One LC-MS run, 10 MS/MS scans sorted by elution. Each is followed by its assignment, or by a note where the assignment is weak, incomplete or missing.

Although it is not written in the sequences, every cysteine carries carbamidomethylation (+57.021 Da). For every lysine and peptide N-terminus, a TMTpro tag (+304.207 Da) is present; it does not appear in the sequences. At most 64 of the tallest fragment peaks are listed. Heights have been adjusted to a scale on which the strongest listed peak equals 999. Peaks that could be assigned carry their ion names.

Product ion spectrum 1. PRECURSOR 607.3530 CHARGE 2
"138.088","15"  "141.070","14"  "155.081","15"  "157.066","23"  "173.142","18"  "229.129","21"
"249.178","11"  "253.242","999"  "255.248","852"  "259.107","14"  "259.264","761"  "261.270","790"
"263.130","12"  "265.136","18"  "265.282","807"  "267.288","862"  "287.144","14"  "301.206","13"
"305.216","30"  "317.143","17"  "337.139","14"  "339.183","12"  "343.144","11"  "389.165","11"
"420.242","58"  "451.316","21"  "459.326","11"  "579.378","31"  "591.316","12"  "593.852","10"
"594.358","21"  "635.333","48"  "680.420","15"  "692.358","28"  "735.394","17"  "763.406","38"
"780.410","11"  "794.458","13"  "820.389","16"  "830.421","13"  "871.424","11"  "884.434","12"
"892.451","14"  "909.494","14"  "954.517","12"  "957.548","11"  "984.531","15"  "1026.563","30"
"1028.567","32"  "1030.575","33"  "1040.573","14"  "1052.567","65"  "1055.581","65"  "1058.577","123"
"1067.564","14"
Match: no reliable match
Neutral mass: 1212.691 Da

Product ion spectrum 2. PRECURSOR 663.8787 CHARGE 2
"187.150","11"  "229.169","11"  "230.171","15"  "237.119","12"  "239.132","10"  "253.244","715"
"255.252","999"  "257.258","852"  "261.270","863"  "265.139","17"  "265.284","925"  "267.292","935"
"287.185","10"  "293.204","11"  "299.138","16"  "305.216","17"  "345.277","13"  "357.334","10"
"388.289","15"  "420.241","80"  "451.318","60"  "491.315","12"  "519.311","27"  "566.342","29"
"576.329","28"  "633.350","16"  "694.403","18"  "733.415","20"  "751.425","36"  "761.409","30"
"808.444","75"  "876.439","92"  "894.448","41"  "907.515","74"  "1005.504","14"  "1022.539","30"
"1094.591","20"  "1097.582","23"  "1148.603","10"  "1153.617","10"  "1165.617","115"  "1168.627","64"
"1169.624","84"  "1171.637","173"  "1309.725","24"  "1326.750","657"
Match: unassigned
Neutral mass: 1325.743 Da

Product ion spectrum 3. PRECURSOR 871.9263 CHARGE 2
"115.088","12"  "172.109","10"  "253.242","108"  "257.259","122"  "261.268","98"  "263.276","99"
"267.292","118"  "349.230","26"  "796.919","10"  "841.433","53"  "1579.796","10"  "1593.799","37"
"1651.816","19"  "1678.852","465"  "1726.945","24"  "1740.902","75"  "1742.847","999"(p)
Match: CGEM[Oxidation]AQAASAAVTR (60%); alternatively anything else (40%)
Neutral mass: 1741.838 Da

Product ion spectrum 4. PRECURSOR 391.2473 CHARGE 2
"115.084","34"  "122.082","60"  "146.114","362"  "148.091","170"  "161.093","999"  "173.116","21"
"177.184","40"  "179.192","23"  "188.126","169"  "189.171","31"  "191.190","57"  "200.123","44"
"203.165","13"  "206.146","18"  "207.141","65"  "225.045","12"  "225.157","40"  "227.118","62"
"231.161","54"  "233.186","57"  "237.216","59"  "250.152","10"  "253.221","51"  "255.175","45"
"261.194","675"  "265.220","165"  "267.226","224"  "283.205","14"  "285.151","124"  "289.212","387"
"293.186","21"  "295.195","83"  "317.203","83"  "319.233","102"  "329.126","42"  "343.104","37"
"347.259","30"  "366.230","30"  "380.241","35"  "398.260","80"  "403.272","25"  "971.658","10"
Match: not identified
Neutral mass: 780.480 Da

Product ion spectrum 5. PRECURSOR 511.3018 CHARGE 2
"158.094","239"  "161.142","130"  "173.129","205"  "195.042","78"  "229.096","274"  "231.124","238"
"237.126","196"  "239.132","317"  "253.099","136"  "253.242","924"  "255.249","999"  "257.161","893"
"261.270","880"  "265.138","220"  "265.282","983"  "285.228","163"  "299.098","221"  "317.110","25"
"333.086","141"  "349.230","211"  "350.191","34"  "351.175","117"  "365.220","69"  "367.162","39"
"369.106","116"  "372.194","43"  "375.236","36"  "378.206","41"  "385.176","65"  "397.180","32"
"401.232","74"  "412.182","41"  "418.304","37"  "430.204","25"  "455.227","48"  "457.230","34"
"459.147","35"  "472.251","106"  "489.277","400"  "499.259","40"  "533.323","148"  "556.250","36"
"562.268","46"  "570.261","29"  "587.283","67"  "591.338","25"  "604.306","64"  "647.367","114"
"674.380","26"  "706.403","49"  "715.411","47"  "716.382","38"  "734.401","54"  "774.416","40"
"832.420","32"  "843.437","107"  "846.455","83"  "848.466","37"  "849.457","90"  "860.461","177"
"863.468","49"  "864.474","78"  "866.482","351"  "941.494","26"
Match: no reliable match
Neutral mass: 1020.589 Da

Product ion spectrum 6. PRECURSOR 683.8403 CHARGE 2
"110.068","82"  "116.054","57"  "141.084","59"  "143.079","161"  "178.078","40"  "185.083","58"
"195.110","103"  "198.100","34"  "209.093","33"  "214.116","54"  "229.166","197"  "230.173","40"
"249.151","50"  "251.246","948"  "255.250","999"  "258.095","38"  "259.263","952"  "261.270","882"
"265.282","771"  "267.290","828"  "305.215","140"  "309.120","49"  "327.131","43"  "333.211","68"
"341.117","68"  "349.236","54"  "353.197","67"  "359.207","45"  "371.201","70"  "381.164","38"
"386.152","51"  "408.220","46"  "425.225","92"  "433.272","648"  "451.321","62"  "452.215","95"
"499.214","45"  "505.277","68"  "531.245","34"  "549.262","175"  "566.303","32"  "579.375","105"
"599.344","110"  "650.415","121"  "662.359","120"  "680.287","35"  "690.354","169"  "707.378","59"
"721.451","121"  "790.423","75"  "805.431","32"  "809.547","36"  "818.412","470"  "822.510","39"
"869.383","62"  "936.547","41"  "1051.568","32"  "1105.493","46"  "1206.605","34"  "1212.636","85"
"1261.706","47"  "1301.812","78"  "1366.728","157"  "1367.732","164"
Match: unidentified
Neutral mass: 1365.666 Da

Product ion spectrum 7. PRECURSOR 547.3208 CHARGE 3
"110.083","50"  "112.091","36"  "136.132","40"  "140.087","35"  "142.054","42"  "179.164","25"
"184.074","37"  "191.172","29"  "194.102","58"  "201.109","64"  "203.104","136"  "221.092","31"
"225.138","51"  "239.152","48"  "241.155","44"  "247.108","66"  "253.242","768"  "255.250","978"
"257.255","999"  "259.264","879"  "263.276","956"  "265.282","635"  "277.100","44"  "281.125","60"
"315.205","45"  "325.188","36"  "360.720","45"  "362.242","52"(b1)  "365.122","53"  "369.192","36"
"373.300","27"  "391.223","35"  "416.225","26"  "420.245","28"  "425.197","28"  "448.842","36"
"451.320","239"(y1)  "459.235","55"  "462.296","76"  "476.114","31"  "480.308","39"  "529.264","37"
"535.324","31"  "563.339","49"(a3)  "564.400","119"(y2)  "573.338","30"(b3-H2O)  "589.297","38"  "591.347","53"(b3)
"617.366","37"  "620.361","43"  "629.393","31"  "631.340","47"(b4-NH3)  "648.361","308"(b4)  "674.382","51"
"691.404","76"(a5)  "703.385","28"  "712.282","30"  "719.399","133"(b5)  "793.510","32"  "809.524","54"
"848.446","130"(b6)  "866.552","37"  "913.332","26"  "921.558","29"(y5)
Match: GTQGAEEVLK (90%)
Modified residues: only the fixed ones | Calculated mass: 1638.9438 Da | Neutral mass: 1638.941 Da

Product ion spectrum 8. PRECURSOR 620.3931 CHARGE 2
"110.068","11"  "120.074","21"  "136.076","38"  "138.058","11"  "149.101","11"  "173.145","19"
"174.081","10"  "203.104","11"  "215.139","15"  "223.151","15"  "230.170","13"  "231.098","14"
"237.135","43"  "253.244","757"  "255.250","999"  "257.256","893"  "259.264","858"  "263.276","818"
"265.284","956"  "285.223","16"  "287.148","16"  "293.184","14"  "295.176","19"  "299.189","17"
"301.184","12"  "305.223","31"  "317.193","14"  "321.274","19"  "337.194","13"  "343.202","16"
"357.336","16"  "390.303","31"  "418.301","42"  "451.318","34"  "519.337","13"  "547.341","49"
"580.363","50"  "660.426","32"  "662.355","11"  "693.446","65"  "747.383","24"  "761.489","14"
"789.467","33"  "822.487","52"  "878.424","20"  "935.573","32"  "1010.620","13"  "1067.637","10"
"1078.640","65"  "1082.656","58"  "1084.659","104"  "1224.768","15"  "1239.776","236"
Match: not identified
Neutral mass: 1238.772 Da

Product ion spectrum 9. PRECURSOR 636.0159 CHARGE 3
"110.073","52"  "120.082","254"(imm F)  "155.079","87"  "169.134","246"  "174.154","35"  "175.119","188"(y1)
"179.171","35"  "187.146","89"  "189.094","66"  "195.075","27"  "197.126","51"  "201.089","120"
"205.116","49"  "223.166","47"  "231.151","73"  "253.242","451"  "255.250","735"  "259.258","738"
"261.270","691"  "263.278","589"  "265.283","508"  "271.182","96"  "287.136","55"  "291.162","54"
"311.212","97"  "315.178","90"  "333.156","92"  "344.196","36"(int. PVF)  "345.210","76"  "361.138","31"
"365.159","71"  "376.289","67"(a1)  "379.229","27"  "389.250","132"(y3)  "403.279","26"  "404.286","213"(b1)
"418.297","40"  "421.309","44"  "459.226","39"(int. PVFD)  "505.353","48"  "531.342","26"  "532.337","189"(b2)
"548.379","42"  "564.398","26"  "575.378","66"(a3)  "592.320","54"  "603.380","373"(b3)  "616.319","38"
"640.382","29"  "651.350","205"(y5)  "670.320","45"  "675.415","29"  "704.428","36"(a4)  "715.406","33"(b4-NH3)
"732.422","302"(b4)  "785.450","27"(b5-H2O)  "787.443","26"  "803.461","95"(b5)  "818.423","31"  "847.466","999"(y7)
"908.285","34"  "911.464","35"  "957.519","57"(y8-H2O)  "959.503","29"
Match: VQAEAQQPVFDTLR (99%)
Modified residues: only the fixed ones | Calculated mass: 1905.0281 Da | Neutral mass: 1905.026 Da

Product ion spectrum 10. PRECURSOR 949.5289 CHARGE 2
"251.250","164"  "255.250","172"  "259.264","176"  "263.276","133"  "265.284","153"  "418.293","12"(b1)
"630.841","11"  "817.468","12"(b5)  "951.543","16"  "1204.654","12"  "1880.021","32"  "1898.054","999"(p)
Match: LANVDEEMLQK (60%); alternatively anything else (40%)
Neutral mass: 1897.043 Da

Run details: The analysed material came from Cricetulus griseus. The sample: run type: fraction series; strain: CHO-K1 GS; material: cells; extract: tryptic peptides, high pH reversed-phase fraction; fraction: fraction 2. Enzymatic digestion was performed using trypsin. The mass spectrometer was timsTOF Pro.